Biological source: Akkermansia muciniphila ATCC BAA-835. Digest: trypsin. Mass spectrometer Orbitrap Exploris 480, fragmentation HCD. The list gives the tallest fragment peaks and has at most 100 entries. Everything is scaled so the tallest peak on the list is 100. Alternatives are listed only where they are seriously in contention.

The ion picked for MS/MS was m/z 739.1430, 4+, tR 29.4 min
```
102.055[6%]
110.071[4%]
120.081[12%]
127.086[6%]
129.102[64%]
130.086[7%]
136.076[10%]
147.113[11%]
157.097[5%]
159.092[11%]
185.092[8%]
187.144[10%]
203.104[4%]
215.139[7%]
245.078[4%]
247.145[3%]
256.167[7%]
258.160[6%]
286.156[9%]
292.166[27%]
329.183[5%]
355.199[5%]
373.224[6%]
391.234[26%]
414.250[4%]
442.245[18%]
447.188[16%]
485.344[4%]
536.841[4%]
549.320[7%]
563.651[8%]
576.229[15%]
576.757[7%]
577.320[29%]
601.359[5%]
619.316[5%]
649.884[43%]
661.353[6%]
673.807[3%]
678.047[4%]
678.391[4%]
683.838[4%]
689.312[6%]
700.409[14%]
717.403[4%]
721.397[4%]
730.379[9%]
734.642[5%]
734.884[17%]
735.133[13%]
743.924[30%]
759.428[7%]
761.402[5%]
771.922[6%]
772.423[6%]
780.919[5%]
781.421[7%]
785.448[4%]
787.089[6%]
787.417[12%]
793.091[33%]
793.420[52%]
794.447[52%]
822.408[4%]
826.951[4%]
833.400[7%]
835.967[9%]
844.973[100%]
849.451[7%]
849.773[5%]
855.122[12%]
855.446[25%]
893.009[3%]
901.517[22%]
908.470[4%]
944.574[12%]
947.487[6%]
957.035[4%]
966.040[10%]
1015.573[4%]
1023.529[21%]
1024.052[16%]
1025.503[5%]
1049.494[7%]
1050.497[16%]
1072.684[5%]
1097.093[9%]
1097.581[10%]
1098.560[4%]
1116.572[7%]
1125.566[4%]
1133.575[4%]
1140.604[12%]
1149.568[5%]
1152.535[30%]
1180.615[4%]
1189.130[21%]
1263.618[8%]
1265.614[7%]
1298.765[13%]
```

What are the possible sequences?
YKVWPSFDEITTSTPEKSLCRPLKK
Conf.: confident

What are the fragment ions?
* 102.055 = imm(E)
* 120.081 = imm(F)
* 129.102 = y1-H2O
* 130.086 = y1-NH3
* 136.076 = imm(Y)
* 147.113 = y1
* 157.097 = int(PS-CO)
* 159.092 = imm(W)
* 185.092 = int(PS)
* 187.144 = int(IT-CO)
* 203.104 = int(TT)
* 215.139 = int(IT)
* 245.078 = int(DE)
* 258.160 = int(VW-CO)
* 286.156 = int(VW)
* 292.166 = b2
* 355.199 = int(PEK)
* 373.224 = b3-H2O
* 391.234 = b3
* 414.250 = int(KVW)
* 447.188 = int(PSFD)
* 485.344 = y4
* 536.841 = y9++
* 549.320 = a4
* 563.651 = y15+++
* 576.229 = int(PSFDE)
* 577.320 = b4
* 601.359 = y10++
* 649.884 = y11++
* 683.838 = b11++
* 689.312 = int(PSFDEI)
* 700.409 = y12++
* 734.642 = parent-H2O++++
* 734.884 = parent-NH3++++
* 735.133 = parent-NH3++++ isotope
* 743.924 = y13++
* 761.402 = b6
* 785.448 = y14-H2O++
* 793.091 = y21+++
* 793.420 = y21+++ isotope
* 794.447 = y14++
* 835.967 = y15-H2O++
* 844.973 = y15++
* 855.122 = y22+++
* 893.009 = y16-NH3++
* 901.517 = y16++
* 908.470 = b7
* 944.574 = y8
* 957.035 = y17-H2O++
* 966.040 = y17++
* 1072.684 = y9
* 1097.093 = y19++
* 1140.604 = y20++
* 1152.535 = b9
* 1180.615 = y21-NH3++
* 1189.130 = y21++
* 1265.614 = b10
* 1298.765 = y11

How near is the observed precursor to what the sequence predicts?
theoretical_mz=739.1428; error=+0.3 ppm.